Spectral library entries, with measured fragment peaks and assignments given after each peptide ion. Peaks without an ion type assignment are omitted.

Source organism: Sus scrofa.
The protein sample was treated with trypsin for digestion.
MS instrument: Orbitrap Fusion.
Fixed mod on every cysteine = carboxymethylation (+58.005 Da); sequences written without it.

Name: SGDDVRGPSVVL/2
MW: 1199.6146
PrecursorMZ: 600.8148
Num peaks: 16
132.102 8 y1
231.170 20 y2
427.195 6 b9-H2O^2
474.175 8 b5
476.729 11 b10-H2O^2
485.736 6 b10^2
630.292 9 b6
727.440 8 y7
853.381 12 b9-H2O
871.398 15 b9
941.531 5 y9
942.470 21 a10
952.449 7 b10-H2O
970.460 100 b10
1041.537 6 a11
1069.528 11 b11
Confidence: high

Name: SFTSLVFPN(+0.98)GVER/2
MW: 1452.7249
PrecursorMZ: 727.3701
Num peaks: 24
175.119 7 y1
201.123 6 internal SL
207.113 20 a2
235.108 10 b2
272.125 18 internal N(+0.98)GV
286.140 8 internal GVE
318.146 8 b3-H2O
336.156 10 b3
405.177 14 b4-H2O
460.253 41 y4
518.261 25 b5-H2O
536.271 11 b5
558.252 5 y5-NH3
575.280 42 y5
617.330 12 b6-H2O
654.327 9 y6-H2O
655.308 8 y6-NH3
672.331 99 y6
801.392 9 y7-H2O
819.400 69 y7
918.465 100 y8
1031.545 15 y9
1118.581 18 y10
1219.627 10 y11
Confidence: high